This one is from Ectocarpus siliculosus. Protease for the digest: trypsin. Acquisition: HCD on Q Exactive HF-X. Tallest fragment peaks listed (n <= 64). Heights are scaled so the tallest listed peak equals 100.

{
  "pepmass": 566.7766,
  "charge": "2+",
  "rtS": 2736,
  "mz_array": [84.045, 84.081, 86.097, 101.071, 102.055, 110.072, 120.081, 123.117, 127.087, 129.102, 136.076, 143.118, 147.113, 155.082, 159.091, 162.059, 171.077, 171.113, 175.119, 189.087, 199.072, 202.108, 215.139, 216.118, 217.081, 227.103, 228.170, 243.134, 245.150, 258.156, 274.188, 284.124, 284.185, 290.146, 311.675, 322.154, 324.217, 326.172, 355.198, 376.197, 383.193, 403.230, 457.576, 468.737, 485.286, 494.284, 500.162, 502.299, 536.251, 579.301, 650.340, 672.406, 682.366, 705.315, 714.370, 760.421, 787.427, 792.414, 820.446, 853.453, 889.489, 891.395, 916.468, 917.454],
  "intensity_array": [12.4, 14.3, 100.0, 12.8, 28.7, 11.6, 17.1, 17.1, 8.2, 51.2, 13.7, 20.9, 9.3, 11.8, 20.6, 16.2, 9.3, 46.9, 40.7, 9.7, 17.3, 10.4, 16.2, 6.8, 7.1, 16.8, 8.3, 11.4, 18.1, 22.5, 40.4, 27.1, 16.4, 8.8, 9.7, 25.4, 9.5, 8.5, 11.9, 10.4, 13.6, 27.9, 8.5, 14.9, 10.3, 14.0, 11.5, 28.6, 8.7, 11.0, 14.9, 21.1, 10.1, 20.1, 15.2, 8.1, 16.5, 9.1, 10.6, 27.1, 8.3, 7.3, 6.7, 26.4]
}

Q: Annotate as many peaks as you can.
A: 175.119 = y1 +R | 290.146 = y2 +D | 403.230 = y3 +L | 502.299 = y4 +V | 672.406 = y6 +GL | 787.427 = y7 +D | 916.468 = y8 +E | 217.081 = b2 +ES | 199.072 = b2-H2O | 500.162 = b5-H2O | 102.055 = a1 | 189.087 = a2 | 84.045 = imm. E-H2O | 86.097 = imm. L/I

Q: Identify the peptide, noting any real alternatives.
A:
1) ESEDGLVLDR (99%)